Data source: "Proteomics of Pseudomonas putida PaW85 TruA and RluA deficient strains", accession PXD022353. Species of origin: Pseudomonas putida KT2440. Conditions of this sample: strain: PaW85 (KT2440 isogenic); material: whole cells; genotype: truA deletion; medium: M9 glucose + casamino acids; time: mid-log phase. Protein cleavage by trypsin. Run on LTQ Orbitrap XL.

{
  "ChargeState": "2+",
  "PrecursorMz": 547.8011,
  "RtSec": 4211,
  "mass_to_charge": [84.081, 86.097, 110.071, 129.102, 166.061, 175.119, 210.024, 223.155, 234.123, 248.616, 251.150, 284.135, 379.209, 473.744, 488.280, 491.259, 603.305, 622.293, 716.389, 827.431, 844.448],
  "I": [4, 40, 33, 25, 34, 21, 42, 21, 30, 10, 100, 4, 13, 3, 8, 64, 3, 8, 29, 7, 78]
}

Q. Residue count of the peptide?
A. A total of 9 residues.

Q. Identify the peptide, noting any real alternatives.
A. LHQLDEAIR - almost certain

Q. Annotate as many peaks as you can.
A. 175.12 y1+ +R; 488.28 y4+ +EAI; 603.31 y5+ +D; 716.39 y6+ +L; 844.45 y7+ +Q; 491.26 y8++ +H; 251.15 b2+ +LH; 379.21 b3+ +Q; 827.43 y7-NH3+; 223.16 a2+; 86.10 imm. L/I; 110.07 imm. H